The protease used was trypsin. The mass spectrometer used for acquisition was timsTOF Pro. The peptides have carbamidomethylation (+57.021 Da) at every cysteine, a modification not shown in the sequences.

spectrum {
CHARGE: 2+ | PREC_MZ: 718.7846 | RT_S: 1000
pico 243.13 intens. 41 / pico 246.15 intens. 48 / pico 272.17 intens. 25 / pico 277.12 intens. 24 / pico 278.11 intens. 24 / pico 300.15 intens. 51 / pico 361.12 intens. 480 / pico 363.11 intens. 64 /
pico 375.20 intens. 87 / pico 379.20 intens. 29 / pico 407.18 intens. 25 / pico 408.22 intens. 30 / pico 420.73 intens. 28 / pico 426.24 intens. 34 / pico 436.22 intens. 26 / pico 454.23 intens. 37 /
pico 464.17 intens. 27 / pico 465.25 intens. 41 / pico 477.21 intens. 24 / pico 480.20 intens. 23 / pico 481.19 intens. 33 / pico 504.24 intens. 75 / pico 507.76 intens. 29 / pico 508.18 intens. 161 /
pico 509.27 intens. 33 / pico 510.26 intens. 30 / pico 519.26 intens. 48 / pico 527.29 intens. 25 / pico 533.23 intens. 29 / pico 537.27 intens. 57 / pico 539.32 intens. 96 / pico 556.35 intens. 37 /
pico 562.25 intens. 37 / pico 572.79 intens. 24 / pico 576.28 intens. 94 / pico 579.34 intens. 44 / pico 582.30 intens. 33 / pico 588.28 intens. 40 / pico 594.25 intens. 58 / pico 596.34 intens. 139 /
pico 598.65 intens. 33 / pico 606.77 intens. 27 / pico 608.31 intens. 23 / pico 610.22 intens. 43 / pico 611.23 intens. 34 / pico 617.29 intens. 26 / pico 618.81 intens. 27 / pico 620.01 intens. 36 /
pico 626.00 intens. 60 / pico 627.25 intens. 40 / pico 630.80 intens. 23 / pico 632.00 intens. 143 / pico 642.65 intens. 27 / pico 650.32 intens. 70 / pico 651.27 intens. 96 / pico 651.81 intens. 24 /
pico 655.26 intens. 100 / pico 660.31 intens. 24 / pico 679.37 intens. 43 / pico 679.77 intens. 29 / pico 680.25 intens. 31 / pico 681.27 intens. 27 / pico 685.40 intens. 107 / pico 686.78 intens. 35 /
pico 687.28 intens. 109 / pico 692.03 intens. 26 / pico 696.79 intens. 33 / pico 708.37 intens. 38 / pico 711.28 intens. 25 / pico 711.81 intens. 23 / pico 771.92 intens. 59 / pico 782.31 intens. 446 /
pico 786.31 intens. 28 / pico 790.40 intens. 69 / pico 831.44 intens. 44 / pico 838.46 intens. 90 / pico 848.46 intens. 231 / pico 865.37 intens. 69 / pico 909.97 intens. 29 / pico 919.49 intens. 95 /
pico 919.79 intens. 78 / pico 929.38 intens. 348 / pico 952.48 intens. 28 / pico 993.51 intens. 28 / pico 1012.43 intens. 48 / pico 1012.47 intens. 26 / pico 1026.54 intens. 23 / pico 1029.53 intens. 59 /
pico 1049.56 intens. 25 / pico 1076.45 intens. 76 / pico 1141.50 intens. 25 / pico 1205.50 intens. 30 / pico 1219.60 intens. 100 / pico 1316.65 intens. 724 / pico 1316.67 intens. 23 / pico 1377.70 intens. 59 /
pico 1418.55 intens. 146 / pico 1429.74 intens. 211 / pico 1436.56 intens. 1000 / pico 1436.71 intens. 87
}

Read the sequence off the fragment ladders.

The precursor has m/z 718.7846 and charge 2+, which gives a neutral mass of 1435.555 Da.

Starting from water plus a proton (19.018), the y series reads from the C-terminus:
y2 246.15: +227.13 = a mass that would fit A + R, or L/I + N, or Q + V
y3 375.20: +129.05 = E
y4 504.24: +129.04 = E
y5 651.27: +147.03 = M(+15.99)
y6 782.31: +131.04 = M
y7 929.38: +147.07 = F
y8 1076.45: +147.07 = F
y9 1205.50: +129.05 = E
Last y ion to MH+: 231.06 = a mass that would fit A + C(+57.02)

b ions: N-terminus first, starting mass one proton (1.007):
b 361.12: +360.11 = residues not identified by this step
b 508.18: +147.06 = F
b 655.26: +147.08 = F

Sequence with mass gaps: <231.06>EFFMM(+15.99)EE<227.13>.

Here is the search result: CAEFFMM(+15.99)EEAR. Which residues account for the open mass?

231.06: C(+57.02)A, 231.068 by calculation
227.13: AR, 227.138 by calculation
Total: 1435.557 Da calculated, 1435.555 Da from the precursor.

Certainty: firm, 98%
Identified fragments:
246.15,y2
361.12,b3
375.20,y3
504.24,y4
508.18,b4
594.25,y9-18^2
651.27,y5
655.26,b5
782.31,y6
929.38,y7
1076.45,y8
1205.50,y9
1436.56,prec
Another precursor seems to contribute: ELGPGTGLLPGDQAYEGRPVK, charge 3, m/z 718.71; its peaks: b2 243.13, b3 300.15, b5 454.23, y6 685.40, b9 838.46, y7 848.46, y8 919.49, y11 1219.60, y12 1316.65, y13 1429.74